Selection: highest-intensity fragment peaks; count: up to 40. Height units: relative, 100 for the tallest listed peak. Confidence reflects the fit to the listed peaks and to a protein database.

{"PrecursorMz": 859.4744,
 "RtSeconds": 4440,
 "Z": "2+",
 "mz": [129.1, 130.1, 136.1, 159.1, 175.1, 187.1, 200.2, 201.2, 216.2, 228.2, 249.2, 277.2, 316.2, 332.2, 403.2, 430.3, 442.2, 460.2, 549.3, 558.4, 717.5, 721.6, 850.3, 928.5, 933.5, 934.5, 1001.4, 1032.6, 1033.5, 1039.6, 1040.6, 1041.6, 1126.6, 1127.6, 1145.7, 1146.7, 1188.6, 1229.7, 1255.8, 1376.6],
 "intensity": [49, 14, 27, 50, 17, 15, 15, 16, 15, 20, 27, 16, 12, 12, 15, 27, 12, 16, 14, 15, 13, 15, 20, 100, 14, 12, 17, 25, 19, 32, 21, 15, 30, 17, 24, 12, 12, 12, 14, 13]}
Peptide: TGSVDIIVTDLPFGKR
Chance of being right: 0.90
Mods: none
Calculated monoisotopic mass: 1716.9410 Da
Share of listed intensity explained: 31%
Backbone bonds with an ion: 7 of 15
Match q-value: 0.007
From protein: tRNA (guanine(6)-N(2))-methyltransferase THUMP3 (THUMPD3, Q9BV44)
Taxon: Homo sapiens
Precursor neutral mass: 1716.934 Da
Fragment matches:
m/z 175.1: y1
m/z 717.5: y6
m/z 933.5: y8
m/z 1032.6: y9
m/z 1145.7: y10
m/z 159.1: b2
m/z 460.2: b5
m/z 1001.4: b10
m/z 228.2: b3-H2O
m/z 442.2: b5-H2O
m/z 850.3: parent-H2O 2+
m/z 1033.5: y9 M+1
m/z 1146.7: y10 M+1

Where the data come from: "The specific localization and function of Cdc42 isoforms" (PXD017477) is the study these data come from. Taxonomy: Homo sapiens. Experimental condition: strain: HEK; material: cell lysate; extract: GFP-Trap immunoprecipitation, on-bead trypsin/LysC digest; time: 2 days after transfection. enzyme=trypsin. Instrument = Orbitrap Fusion; fragmentation = HCD. Fragment tolerance: 0.5 m/z.